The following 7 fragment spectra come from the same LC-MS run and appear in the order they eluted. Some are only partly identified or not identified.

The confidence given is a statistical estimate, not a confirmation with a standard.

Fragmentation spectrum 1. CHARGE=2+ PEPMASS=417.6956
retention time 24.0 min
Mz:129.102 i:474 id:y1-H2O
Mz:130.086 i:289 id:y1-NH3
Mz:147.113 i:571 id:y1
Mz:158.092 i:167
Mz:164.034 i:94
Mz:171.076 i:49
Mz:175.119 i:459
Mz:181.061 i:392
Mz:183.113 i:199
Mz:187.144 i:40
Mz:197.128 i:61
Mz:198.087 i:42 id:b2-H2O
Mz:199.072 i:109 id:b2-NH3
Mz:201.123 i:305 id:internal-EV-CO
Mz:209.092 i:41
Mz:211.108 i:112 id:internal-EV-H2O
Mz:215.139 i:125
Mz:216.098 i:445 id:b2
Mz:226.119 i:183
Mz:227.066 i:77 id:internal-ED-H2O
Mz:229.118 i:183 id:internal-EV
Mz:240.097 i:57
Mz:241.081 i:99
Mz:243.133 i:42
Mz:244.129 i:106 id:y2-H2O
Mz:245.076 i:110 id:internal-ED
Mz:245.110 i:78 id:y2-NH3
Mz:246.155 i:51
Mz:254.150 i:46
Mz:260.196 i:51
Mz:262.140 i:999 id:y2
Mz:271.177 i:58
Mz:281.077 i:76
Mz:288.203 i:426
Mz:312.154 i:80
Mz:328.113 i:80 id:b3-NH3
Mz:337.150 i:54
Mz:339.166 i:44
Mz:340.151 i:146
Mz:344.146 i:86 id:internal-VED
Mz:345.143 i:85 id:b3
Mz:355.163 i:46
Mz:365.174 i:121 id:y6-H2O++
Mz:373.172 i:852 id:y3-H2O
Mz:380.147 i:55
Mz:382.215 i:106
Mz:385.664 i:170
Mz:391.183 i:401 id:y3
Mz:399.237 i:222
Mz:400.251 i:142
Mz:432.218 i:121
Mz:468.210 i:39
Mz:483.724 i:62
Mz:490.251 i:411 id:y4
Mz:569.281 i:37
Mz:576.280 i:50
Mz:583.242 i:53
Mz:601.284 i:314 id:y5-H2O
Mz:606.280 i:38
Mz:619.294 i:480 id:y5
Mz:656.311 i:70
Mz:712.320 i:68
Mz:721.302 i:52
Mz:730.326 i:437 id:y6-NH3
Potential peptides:
1. SQEVEDK | very high, 99%
Chemical formula: C33H55N9O16
Explained intensity: 62%
Neutral mass: 833.377 Da

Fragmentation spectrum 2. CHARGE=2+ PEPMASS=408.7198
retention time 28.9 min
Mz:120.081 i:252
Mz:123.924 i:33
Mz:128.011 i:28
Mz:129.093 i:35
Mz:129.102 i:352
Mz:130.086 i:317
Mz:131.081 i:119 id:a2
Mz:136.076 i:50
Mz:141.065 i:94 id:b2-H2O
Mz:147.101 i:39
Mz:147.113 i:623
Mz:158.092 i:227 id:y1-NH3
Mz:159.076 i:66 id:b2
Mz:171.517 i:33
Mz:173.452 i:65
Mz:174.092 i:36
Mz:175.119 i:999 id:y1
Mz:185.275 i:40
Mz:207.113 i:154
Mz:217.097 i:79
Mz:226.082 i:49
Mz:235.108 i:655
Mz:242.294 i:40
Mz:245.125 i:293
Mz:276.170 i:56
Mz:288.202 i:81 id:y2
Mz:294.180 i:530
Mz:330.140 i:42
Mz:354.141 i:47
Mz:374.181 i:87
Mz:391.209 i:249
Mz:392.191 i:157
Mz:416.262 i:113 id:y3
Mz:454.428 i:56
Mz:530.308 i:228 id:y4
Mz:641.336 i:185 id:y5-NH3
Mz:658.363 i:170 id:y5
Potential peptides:
1. GTQNQLR | very high, 99%
Chemical formula: C32H57N13O12
Explained intensity: 34%
From protein: Zinc finger RNA-binding protein (ZFR, Q96KR1)
Neutral mass: 815.425 Da

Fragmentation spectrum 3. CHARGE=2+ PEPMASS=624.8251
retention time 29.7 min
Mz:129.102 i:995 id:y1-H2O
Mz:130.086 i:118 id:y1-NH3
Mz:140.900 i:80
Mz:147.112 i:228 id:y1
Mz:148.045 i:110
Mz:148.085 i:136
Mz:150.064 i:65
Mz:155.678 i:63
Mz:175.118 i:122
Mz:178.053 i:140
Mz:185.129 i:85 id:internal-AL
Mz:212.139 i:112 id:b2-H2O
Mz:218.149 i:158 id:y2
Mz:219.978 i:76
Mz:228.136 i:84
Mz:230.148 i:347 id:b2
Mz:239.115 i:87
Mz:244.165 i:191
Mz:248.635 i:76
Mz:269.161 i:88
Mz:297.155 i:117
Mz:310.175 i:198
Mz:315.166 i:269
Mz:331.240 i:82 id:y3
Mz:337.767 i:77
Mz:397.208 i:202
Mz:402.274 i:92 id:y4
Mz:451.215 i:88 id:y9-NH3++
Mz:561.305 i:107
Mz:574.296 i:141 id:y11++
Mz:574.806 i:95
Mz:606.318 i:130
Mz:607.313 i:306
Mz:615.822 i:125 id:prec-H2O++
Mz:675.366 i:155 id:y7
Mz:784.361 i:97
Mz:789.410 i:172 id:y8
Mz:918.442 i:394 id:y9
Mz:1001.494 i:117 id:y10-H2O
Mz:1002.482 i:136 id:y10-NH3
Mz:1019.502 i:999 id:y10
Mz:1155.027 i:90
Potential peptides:
1. TKTENSGEALAK | very high, 99%
Chemical formula: C51H89N15O21
Explained intensity: 60%
From protein: Thymocyte nuclear protein 1 (THYN1, Q9P016)
Neutral mass: 1247.636 Da

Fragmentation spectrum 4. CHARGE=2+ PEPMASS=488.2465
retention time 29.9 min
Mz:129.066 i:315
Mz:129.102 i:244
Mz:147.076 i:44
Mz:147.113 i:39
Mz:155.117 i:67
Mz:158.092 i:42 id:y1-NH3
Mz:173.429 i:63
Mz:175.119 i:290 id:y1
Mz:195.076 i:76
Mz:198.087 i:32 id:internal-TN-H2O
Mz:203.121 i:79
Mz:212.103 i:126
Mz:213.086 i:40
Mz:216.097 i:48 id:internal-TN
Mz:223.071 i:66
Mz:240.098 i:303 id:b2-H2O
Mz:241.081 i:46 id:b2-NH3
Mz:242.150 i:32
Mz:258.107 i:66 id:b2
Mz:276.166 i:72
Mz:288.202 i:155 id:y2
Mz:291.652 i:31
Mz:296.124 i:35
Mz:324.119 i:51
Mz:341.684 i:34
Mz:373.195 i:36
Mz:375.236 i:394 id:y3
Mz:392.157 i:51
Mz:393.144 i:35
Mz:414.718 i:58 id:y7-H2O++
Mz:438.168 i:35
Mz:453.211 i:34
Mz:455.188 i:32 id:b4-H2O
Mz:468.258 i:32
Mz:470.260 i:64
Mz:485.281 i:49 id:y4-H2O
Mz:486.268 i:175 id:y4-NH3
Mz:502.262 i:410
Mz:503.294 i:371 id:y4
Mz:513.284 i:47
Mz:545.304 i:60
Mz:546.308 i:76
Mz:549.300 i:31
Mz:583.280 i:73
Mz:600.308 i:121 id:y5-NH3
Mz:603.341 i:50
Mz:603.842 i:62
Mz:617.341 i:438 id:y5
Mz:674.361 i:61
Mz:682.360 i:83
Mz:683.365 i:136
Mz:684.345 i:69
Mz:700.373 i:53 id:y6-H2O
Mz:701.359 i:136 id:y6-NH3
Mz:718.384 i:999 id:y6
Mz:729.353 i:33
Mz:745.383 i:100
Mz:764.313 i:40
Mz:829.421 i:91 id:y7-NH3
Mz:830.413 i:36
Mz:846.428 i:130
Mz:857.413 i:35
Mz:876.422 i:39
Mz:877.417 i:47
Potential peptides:
1. EQTNQSLR | very high, 99%
Chemical formula: C38H66N14O16
Explained intensity: 54%
From protein: G patch domain-containing protein 4 (GPATCH4, Q5T3I0)
Neutral mass: 974.478 Da

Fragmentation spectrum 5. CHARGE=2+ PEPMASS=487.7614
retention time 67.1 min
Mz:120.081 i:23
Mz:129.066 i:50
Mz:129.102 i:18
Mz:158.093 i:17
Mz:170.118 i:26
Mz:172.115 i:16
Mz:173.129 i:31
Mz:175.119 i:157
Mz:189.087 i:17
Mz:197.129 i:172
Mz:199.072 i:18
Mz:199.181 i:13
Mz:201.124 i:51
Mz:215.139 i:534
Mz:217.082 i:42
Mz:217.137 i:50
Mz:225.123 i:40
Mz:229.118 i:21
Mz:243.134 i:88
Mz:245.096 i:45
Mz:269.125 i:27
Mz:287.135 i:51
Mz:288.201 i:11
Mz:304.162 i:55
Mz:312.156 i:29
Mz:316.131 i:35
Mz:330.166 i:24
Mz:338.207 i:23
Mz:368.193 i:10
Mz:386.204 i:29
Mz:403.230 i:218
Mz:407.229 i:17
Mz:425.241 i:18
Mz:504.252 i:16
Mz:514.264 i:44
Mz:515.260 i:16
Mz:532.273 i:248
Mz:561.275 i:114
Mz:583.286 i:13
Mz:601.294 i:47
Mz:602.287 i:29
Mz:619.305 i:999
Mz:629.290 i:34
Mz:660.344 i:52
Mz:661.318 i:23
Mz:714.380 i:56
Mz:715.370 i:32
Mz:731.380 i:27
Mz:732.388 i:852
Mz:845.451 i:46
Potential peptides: not identified
Neutral mass: 973.508 Da

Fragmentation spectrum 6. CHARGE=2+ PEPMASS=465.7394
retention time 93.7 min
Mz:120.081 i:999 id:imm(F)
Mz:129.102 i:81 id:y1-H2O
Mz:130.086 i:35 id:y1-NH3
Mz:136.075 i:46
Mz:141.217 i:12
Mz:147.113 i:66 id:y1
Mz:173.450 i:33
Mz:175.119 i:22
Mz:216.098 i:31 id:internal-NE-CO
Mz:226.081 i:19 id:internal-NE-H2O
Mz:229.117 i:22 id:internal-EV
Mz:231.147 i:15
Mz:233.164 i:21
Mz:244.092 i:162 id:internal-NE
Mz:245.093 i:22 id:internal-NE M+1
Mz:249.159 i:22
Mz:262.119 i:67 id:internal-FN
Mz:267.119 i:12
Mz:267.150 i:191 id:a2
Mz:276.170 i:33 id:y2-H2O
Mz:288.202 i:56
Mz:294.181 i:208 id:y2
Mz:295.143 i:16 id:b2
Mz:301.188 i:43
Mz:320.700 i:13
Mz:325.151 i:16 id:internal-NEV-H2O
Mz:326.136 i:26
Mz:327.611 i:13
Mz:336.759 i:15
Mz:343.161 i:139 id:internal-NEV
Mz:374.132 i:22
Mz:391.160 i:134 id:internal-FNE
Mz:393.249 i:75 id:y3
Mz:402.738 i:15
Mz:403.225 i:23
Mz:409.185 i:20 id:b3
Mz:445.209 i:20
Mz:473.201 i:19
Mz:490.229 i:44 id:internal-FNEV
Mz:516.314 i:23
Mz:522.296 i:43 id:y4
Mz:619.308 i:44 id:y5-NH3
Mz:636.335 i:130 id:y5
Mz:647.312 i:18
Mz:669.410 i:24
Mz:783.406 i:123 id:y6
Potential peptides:
1. FFNEVFK | very high, 99%
Chemical formula: C47H63N9O11
Explained intensity: 84%
From protein: Carnitine O-palmitoyltransferase 2, mitochondrial (CPT2, P23786)
Neutral mass: 929.464 Da

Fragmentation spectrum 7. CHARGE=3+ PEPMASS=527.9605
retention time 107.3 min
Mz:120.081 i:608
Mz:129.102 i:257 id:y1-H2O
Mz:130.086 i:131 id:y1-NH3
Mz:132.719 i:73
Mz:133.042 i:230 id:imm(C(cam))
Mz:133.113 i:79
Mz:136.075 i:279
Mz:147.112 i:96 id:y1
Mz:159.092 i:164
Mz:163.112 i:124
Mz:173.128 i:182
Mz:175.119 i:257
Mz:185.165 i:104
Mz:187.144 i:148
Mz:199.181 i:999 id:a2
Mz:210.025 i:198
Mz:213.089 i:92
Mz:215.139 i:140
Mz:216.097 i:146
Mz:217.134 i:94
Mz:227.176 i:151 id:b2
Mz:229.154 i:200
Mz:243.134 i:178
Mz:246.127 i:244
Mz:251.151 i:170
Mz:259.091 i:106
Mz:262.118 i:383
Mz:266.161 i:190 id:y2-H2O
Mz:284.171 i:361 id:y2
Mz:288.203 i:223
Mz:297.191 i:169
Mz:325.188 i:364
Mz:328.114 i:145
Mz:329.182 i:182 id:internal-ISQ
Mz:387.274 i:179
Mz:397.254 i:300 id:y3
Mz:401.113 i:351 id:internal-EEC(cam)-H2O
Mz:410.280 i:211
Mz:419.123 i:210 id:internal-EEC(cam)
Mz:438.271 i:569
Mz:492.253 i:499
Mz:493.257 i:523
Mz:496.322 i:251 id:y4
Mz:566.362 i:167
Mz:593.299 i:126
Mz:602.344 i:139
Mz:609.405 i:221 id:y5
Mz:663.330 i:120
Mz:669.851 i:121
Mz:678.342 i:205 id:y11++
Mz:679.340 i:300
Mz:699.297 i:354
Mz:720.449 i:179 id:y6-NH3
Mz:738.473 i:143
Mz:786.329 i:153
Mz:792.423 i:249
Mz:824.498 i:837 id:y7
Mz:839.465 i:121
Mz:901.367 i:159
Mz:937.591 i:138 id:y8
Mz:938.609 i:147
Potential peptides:
1. LIEEC(cam)ISQIVLHK | very high, 99%
Chemical formula: C70H120N18O21S
Explained intensity: 37%
From protein: Protein diaphanous homolog 1 (DIAPH1, O60610)
Neutral mass: 1580.860 Da

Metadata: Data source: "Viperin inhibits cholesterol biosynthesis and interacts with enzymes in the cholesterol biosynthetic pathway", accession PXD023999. Taxon: Homo sapiens. The study asks how the antiviral protein viperin affects cholesterol biosynthesis and which proteins it binds. FLAG-tagged viperin or empty vector was expressed in HEK293T cells, and anti-FLAG immunoprecipitates were analysed by label-free proteomics in triplicate to define the viperin interactome. Sample conditions: strain: HEK293T; material: cells; genotype: 3x-FLAG-viperin overexpression; treatment: anti-FLAG pull-down; extract: anti-FLAG immunoprecipitation. The proteins had been digested by trypsin. The instrument was Orbitrap Fusion, and the fragmentation method was HCD.